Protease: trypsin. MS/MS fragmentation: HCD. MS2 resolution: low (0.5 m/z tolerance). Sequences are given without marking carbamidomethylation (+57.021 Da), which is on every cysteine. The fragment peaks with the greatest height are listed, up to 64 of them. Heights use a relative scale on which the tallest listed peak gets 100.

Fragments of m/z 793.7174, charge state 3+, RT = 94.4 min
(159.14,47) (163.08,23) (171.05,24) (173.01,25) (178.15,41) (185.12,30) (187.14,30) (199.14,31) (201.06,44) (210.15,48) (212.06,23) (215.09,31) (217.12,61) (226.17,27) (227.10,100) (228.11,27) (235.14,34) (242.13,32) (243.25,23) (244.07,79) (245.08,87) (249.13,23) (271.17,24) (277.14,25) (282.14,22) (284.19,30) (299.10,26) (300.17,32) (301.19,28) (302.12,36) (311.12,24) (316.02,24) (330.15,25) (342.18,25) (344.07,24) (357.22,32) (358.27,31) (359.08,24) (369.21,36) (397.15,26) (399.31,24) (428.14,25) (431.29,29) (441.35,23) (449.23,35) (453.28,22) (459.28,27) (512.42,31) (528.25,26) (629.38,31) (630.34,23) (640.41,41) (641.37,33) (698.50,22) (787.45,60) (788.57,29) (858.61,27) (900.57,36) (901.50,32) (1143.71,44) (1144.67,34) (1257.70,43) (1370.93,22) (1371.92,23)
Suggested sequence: KDPEGLFLQDNIVAEFSVDEN
Reliability: good
Elemental formula: C105H159N25O38 | Calculated monoisotopic mass: 2378.1278 Da | Explained intensity: 19% | Backbone bonds with an ion: 5 of 20 | Cleavage: one end was not made by the enzyme
Assigned peaks: b2-18 (226.17); b4-17 (453.28); y4-17 (459.28); b11(2+) (629.38); b6 (640.41); b7 (787.45); b7 13C (788.57); b8 (900.57); b10 (1143.71); b10 13C (1144.67); b11 (1257.70)